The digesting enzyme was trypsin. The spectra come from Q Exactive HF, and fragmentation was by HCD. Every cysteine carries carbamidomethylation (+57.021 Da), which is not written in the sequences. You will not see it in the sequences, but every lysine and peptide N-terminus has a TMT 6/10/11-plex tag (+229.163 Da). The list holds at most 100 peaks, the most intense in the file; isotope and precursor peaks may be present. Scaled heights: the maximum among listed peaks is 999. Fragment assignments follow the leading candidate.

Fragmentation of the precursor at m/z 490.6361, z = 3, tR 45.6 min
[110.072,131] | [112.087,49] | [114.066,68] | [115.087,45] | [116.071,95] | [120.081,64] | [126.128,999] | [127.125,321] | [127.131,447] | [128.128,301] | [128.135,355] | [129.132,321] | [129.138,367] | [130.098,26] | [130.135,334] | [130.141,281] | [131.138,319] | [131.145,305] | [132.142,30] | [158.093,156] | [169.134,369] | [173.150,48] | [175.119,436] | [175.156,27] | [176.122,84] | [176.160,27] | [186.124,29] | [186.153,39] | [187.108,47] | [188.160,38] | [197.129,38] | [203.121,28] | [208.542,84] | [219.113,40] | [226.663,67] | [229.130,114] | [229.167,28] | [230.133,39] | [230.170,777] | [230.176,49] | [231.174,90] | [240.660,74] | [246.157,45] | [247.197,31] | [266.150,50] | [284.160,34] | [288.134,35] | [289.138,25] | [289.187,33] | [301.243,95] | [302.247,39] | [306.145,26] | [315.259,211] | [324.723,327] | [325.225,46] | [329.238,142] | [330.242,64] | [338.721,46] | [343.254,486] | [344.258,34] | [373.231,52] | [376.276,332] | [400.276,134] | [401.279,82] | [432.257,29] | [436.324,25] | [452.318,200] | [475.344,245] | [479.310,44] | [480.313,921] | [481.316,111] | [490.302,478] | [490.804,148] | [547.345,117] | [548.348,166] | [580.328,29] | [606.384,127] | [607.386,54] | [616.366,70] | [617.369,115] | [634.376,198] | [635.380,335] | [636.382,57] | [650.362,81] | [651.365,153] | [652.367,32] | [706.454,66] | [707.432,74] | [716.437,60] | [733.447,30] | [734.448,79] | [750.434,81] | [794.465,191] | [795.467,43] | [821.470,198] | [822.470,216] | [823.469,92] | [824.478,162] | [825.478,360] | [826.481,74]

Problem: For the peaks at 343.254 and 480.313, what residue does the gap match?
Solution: The spacing comes out at 137.059. That corresponds to histidine (H), residue mass 137.059.

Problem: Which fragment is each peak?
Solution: 376.276 y1, 475.344 y2, 606.384 y3, 707.432 y4, 794.465 y5, 343.254 b1, 480.313 b2, 240.660 b2 2+, 289.187 b3 2+, 338.721 b4 2+, 373.231 b5-H2O 2+, 315.259 a1, 452.318 a2, 266.150 PVS-H2O internal, 284.160 PVS internal, 110.072 immonium H, 230.170 whole tag, 126.128 reporter, 127.125 reporter, 127.131 reporter, 128.128 reporter, 128.135 reporter, 129.132 reporter, 129.138 reporter, 130.135 reporter, 130.141 reporter, 131.138 reporter, 131.145 reporter, 132.142 reporter isotope, 231.174 whole tag isotope, 344.258 b1 isotope, 481.316 b2 isotope, 607.386 y3 isotope, 795.467 y5 isotope

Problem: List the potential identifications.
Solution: IHPVSTMVK
Est. probability: 99%
Further peaks fit a co-eluting peptide: VAFSVAR (2+, m/z 489.80): 175.119 y1, 246.157 y2, 400.276 b2, 432.257 y4, 547.345 b3, 634.376 b4, 650.362 y6, 733.447 b5